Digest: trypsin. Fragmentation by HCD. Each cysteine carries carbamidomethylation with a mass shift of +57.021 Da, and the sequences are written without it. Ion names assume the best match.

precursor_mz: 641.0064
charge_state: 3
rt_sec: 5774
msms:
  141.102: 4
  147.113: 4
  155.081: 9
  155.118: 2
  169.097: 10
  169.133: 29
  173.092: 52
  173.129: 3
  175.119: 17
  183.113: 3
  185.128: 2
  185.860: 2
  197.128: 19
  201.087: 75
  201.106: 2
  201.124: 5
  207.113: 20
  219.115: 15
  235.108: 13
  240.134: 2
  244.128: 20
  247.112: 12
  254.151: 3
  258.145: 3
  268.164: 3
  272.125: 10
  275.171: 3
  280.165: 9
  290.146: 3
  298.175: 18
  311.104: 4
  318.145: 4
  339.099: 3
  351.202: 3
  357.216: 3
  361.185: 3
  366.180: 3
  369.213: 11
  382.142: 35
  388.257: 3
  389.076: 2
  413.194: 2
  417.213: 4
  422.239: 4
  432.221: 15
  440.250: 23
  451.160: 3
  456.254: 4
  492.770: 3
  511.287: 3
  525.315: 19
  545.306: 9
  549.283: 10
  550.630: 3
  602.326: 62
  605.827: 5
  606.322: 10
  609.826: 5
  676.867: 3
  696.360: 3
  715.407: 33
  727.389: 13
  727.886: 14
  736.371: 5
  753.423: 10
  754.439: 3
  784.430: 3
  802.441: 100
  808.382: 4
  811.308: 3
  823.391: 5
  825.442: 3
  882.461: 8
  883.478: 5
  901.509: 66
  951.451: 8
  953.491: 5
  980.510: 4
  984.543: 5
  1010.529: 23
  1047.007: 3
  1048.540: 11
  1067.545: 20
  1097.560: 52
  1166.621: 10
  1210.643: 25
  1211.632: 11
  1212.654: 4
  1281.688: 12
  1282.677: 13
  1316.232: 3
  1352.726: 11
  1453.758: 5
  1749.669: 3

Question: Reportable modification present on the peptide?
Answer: No reportable modification.

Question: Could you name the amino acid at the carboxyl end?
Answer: K (lysine).

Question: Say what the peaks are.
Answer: 147.113 = y1, 173.092 = a2, 201.087 = b2, 244.128 = a3, 258.145 = y2-NH3, 268.164 = internal-APV, 272.125 = b3, 275.171 = y2, 280.165 = internal-PVT-H2O, 298.175 = internal-PVT, 357.216 = internal-TAAL, 366.180 = internal-IDH, 369.213 = internal-APVT, 388.257 = y3, 440.250 = internal-PVTAA, 525.315 = y4, 549.283 = y10 2+, 550.630 = y16 3+, 605.827 = y11 2+, 676.867 = y13 2+, 727.389 = y14 2+, 727.886 = y14 2+ iso1, 753.423 = y6, 825.442 = y16 2+, 882.461 = y7, 953.491 = y8, 1010.529 = y9, 1097.560 = y10, 1210.643 = y11, 1281.688 = b14, 1352.726 = y13, 1453.758 = y14

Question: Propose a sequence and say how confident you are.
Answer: AEAPVTAALSGAEIDHLQK (confidence 0.99)
Probably mixed in: AYM(+15.99)VSLGIAADR/2 at m/z 641.83, with 175.119 = y1, 235.108 = b2, 290.146 = y2, 361.185 = y3, 382.142 = b3, 432.221 = y4, 545.306 = y5, 602.326 = y6, 715.407 = y7, 802.441 = y8, 901.509 = y9, 1048.540 = y10